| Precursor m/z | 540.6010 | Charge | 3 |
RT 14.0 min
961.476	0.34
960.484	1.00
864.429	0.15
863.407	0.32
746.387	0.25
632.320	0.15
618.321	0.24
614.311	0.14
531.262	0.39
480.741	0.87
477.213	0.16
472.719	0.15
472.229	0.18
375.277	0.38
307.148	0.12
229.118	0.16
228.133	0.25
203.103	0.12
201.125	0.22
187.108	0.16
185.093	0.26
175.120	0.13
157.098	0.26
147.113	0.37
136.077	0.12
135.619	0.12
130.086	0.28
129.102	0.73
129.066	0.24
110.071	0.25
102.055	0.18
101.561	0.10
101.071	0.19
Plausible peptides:
#1 AGVETTTPSK[+58.0055]QSNNK (prob. 65%)
Fragment ions:
y1 147.113
y7 863.407
y8 960.484
y8++ 480.741
y9++ 531.262
y11++ 632.320
b2 129.066
b3 228.133
y1-H2O 129.102
y1-NH3 130.086
y8-NH3++ 472.229
a2 101.071
int(GV) 157.098
int(PS) 185.093
int(VE-CO) 201.125
int(TT) 203.103
int(VE) 229.118
imm. E 102.055

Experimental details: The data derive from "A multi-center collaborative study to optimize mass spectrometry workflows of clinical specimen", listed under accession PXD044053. Sample species: Homo sapiens. The digestion used trypsin. How were the ions fragmented? By HCD.